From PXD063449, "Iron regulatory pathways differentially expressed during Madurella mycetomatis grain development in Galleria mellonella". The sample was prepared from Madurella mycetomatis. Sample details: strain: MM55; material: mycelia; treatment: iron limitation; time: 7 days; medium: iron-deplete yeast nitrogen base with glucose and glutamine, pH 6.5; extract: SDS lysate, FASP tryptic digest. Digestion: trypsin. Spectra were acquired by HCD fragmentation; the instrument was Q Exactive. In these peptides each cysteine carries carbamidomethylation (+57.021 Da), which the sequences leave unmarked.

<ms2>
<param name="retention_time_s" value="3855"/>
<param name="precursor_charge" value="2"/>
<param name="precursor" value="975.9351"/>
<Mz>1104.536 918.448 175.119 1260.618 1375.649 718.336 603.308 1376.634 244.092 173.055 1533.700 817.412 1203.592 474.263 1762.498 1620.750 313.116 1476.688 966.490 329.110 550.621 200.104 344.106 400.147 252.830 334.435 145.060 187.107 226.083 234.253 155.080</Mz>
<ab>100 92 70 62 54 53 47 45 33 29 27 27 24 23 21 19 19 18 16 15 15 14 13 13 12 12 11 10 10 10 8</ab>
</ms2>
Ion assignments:
  175.119 y1 +R
  474.263 y4 +LAD
  603.308 y5 +E
  718.336 y6 +D
  817.412 y7 +V
  918.448 y8 +T
  1104.536 y9 +W
  1203.592 y10 +V
  1260.618 y11 +G
  1375.649 y12 +N(+0.98)
  1476.688 y13 +T
  1533.700 y14 +G
  1620.750 y15 +S
  173.055 b2 +DG
  244.092 b3 +A
  226.083 b3-H2O
  313.116 b4-H2O
  400.147 b5-H2O
  145.060 a2
Best match: DGASSGTN(+0.98)GVWTVDELADR [high, 99%]
Mods: deamidation on N8; Monoisotopic mass: 1949.8603 Da; Share of listed intensity explained: 79%; Backbone bonds with an ion: 15 of 18; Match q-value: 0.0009; Protein: Ribose-5-phosphate isomerase (MMYC01_205632, A0A175W6Y1); Precursor neutral mass: 1949.856 Da; Residues the ladder does not order: D1-G2, L16-D18